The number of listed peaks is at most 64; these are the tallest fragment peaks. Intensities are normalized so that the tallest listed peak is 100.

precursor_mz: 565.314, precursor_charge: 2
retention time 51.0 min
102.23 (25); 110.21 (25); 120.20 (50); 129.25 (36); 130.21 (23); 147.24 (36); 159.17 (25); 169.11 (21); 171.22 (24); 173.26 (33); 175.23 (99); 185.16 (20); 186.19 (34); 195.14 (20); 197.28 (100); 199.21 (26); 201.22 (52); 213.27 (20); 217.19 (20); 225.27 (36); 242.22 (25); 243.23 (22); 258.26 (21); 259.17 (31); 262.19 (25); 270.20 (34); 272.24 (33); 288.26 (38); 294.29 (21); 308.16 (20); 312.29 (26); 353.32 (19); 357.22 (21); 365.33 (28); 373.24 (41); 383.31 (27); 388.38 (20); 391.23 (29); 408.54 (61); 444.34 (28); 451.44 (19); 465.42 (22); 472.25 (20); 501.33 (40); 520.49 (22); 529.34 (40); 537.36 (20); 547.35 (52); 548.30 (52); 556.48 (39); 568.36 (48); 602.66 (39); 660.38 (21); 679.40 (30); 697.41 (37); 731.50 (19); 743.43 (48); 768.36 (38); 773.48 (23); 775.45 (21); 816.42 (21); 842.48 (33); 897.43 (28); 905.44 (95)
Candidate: ASEVNQLLQK - very likely
Modified residues: none
Formula: C48H84N14O17
Theoretical neutral mass: 1128.6139 Da
Explained intensity: 17%
Backbone bonds with an ion: 5 of 9
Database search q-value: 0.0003
Stretches of unproven order: A1-S2, N5-L7, L8-Q9
Peak labels: 129.25 [y1-H2O] | 147.24 [y1] | 159.17 [b2] | 258.26 [y2-NH3] | 270.20 [b3-H2O] | 288.26 [b3] | 388.38 [y3] | 501.33 [y4 or b5] | 556.48 [p-H2O 2+] | 743.43 [y6] | 842.48 [y7]

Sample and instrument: The sample is from Salmonella phage SPN3US. Recorded for this sample: material: cells; medium: M9CA medium with glucose. Protein digestion was performed with trypsin. The instrument used was Orbitrap Fusion Lumos. Fragments were measured at unit resolution, so match them within 0.5 m/z.